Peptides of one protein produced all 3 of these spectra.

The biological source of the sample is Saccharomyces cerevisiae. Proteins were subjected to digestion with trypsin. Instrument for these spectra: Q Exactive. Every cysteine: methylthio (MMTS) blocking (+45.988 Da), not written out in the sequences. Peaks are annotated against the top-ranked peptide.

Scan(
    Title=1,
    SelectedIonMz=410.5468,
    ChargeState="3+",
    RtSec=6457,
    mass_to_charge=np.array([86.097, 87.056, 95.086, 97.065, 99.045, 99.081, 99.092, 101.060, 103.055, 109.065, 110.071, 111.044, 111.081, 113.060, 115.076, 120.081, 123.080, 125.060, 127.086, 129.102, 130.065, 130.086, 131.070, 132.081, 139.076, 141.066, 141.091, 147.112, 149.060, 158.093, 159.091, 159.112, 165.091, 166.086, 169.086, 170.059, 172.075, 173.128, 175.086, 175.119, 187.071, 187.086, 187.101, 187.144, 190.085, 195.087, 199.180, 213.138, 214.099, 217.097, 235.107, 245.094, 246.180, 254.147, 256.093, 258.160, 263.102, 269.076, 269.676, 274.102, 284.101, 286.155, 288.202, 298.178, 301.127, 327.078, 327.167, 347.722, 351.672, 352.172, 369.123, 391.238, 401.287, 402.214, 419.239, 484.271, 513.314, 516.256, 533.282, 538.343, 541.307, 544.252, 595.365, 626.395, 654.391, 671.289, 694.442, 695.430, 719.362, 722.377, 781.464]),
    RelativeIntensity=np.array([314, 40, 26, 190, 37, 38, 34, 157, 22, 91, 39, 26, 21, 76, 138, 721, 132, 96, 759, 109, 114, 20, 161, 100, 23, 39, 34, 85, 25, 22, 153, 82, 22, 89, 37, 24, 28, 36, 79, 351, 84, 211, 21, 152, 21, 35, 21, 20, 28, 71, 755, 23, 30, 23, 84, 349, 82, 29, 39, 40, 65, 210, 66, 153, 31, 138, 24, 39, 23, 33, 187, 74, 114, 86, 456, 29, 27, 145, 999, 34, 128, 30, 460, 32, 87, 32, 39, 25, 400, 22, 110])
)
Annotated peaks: 175.119: y1; 288.202: y2; 401.287: y3; 538.343: y4; 269.676: y4^2; 595.365: y5; 694.442: y6; 347.722: y6^2; 781.464: y7; 391.238: y7^2; 484.271: y9^2; 263.102: b2; 158.093: y1-NH3; 245.094: b2-H2O; 235.107: a2; 256.093: ADS-H2O internal; 274.102: ADS internal; 86.097: Imm-L/I; 110.071: Imm-H; 120.081: Imm-F
Plausible peptides:
#1 DFADSVGHIIR 99%

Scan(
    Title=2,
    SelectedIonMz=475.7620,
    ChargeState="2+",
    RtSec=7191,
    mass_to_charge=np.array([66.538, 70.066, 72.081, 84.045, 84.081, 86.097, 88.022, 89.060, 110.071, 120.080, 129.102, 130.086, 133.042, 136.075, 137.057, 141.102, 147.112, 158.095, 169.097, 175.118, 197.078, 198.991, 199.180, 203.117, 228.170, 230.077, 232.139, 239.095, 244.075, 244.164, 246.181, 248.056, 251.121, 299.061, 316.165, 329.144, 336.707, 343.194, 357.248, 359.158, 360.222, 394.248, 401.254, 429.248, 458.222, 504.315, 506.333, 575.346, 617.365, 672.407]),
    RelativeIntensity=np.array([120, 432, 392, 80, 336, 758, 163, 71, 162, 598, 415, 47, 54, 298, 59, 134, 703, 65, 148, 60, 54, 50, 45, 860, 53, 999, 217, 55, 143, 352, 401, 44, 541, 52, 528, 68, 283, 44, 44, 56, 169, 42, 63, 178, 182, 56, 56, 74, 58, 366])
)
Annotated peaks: 147.112: y1; 244.164: y2; 357.248: y3; 504.315: y4; 575.346: y5; 672.407: y6; 336.707: y6^2; 129.102: y1-H2O; 130.086: y1-NH3; 251.121: a2; 316.165: PAF internal; 429.248: PAFL internal; 70.066: Imm-P; 84.081: Imm-K-NH3; 86.097: Imm-L/I; 120.080: Imm-F
Plausible peptides:
#1 FMPAFLPK 99%

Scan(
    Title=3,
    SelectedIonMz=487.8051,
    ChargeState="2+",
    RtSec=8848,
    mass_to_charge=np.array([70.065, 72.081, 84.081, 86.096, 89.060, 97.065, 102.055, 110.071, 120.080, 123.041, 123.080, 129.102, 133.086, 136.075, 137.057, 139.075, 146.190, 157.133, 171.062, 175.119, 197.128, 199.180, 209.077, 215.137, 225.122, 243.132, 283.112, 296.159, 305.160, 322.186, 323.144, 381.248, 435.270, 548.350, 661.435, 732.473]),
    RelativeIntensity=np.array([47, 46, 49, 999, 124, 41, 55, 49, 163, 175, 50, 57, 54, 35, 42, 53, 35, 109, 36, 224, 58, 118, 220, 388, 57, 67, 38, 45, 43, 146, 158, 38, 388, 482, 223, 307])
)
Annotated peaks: 175.119: y1; 322.186: y2; 435.270: y3; 548.350: y4; 661.435: y5; 732.473: y6; 243.132: b2; 305.160: y2-NH3; 225.122: b2-H2O; 296.159: b3-H2O; 102.055: a1; 215.137: a2; 86.096: Imm-L/I; 120.080: Imm-F
Plausible peptides:
#1 ELALIIFR 99%

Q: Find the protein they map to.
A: Protein MSN5 (MSN5, P52918).

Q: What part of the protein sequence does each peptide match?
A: ELALIIFR (158-165), DFADSVGHIIR (852-862), FMPAFLPK (938-945).

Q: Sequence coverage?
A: Residues covered: 27; residues in the protein: 1224; coverage: 2%.